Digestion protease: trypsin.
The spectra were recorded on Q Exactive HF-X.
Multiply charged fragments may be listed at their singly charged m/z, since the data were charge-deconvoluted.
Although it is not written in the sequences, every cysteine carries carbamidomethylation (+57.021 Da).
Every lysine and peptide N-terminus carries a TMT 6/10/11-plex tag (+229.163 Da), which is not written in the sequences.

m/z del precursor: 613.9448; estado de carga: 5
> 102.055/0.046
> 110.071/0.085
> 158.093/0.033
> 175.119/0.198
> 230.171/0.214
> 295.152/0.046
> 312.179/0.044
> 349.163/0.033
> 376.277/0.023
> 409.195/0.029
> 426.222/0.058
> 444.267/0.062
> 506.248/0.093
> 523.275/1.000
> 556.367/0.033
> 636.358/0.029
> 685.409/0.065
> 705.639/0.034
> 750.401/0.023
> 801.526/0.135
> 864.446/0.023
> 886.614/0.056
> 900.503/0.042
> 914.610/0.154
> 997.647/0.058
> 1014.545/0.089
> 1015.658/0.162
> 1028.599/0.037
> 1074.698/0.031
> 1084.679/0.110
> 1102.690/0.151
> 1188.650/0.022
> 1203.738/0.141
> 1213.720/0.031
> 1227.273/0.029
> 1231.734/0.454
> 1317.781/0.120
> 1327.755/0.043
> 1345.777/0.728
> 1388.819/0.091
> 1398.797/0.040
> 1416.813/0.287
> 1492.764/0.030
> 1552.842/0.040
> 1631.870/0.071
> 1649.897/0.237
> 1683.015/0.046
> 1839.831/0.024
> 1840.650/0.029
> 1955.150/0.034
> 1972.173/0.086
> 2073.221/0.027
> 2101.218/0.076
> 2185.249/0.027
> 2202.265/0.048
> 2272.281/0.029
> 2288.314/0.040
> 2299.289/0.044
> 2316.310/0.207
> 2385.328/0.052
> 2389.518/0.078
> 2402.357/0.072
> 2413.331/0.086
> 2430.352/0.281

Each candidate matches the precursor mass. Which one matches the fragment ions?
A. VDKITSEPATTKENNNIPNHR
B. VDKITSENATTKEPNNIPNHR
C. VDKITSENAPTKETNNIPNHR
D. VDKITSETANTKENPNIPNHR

C. Matched b and y ions stand at 16 for A, 19 for B, 22 for C and 14 for D.

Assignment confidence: almost certain, 99%
Fragment matches: 102.055 (imm E), 110.071 (imm H), 158.093 (y1-NH3), 175.119 (y1), 230.171 (tag ion), 295.152 (y2-NH3), 312.179 (y2), 349.163 (internal-PNH), 409.195 (y3-NH3), 426.222 (y3), 444.267 (b2), 506.248 (y4-NH3), 523.275 (y4), 556.367 (internal-PTK), 636.358 (y5), 685.409 (internal-PTKE), 750.401 (y6), 801.526 (b3), 864.446 (y7), 886.614 (a4), 900.503 (internal-PTKETN), 914.610 (b4), 997.647 (b5-H2O), 1015.658 (b5), 1074.698 (a6), 1084.679 (b6-H2O), 1102.690 (b6), 1203.738 (a7), 1213.720 (b7-H2O), 1231.734 (b7), 1317.781 (a8), 1327.755 (b8-H2O), 1345.777 (b8), 1388.819 (a9), 1398.797 (b9-H2O), 1416.813 (b9), 1552.842 (y11), 1649.897 (y12), 1955.150 (b12-NH3), 1972.173 (b12), 2073.221 (a13), 2101.218 (b13), 2185.249 (b14-NH3), 2202.265 (b14), 2288.314 (a15), 2299.289 (b15-NH3), 2316.310 (b15), 2402.357 (a16), 2413.331 (b16-NH3), 2430.352 (b16)